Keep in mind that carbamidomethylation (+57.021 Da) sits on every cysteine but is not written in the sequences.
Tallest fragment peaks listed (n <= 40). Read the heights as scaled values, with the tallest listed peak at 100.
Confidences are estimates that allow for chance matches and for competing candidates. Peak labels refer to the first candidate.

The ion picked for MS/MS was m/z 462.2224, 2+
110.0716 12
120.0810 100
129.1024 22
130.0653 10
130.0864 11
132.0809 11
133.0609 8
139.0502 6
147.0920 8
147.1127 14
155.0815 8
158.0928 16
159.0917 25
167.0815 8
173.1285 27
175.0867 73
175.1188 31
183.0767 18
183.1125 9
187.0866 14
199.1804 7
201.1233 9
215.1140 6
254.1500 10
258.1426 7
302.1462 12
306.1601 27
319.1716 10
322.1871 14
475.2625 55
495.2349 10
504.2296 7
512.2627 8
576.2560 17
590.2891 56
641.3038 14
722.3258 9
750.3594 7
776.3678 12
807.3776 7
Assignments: 120.0810 (imm F); 158.0928 (y1-NH3); 159.0917 (imm W); 175.1188 (y1); 215.1140 (y2-NH3); 302.1462 (y3-NH3); 306.1601 (a2); 319.1716 (y3); 475.2625 (y5); 590.2891 (y6); 776.3678 (y7)
Best match: FWDGVSGR
Confidence: 0.99
Mods: none
Elemental formula: C42H58N12O12
Monoisotopic mass: 922.4297 Da
Mass error: +0.6 ppm
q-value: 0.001
Taxon: Spodoptera frugiperda
Precursor neutral mass: 922.430 Da
Order taken from the database: G4-V5, S6-G7

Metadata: The study covers Spodoptera frugiperda and Trichoplusia ni. Experimental condition: strain: Sf21; material: cells; extract: tryptic peptides, high pH reversed-phase prefractionated; method: MaxQuant Andromeda peak list, HCD FTMS. Proteins were subjected to digestion with trypsin. Processing: isotope clusters collapsed and converted to charge 1; other peaks left as measured.